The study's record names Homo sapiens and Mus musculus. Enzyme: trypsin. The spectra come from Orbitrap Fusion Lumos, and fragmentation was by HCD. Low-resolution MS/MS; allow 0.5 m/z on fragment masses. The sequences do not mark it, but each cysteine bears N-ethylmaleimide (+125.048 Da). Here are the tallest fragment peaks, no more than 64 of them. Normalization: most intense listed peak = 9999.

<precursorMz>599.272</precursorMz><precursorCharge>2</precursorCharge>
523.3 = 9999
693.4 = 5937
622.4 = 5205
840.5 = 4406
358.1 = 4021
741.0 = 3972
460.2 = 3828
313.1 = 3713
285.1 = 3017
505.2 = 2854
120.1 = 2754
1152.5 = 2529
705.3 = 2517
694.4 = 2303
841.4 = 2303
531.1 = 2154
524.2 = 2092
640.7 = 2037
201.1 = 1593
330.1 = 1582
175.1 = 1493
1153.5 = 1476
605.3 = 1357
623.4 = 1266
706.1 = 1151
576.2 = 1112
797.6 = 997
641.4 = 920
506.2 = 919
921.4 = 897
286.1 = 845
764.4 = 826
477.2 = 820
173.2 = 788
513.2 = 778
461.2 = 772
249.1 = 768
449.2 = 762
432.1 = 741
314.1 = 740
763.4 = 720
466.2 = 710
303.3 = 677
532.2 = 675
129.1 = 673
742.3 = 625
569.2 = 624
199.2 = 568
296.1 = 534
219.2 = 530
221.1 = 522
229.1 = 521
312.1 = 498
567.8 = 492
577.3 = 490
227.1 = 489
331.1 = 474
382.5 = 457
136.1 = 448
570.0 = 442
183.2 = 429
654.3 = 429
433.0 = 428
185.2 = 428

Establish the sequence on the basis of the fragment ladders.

Taking the precursor at m/z 599.272 with its charge of 2+, we get a neutral mass of 1196.529 Da.

The y series is read from the C-terminus and starts from water plus a proton (19.018):
y1 175.1: +156.1 = R
y2 303.3: +128.2 = K/Q
y3 466.2: +162.9 = Y
y4 523.3: +57.1 = G
y5 622.4: +99.1 = V
y6 693.4: +71.0 = A
y7 840.5: +147.1 = F
Step from the final y ion to the whole peptide (MH+): 357.0 = a gap consistent with C(+125.05) + E

The b ions, taken from the N-terminus, build up from a proton (1.007):
b2 358.1: +357.1 = a gap consistent with C(+125.05) + E
b3 505.2: +147.1 = F
b4 576.2: +71.0 = A

Together the steps give [gap 357.1]FAVGY(K/Q)R, with each open stretch written as its mass.

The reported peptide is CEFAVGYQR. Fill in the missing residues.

The gap of 357.1 is C[Nethylmaleimide]E, calculated 357.099.
Its calculated mass is 1196.528 Da, and the precursor gives 1196.529.

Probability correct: 0.99
Peak assignments: 175.1 [y1]; 303.3 [y2]; 466.2 [y3]; 523.3 [y4]; 622.4 [y5]; 693.4 [y6]; 840.5 [y7]; 358.1 [b2]; 505.2 [b3]; 576.2 [b4]; 285.1 [y2-H2O]; 449.2 [y3-NH3]; 605.3 [y5-NH3]; 201.1 [a1]; 330.1 [a2]; 477.2 [a3]; 120.1 [imm F]; 136.1 [imm Y]; 506.2 [b3 13C]; 524.2 [y4 13C]; 577.3 [b4 13C]; 623.4 [y5 13C]; 694.4 [y6 13C]; 841.4 [y7 13C]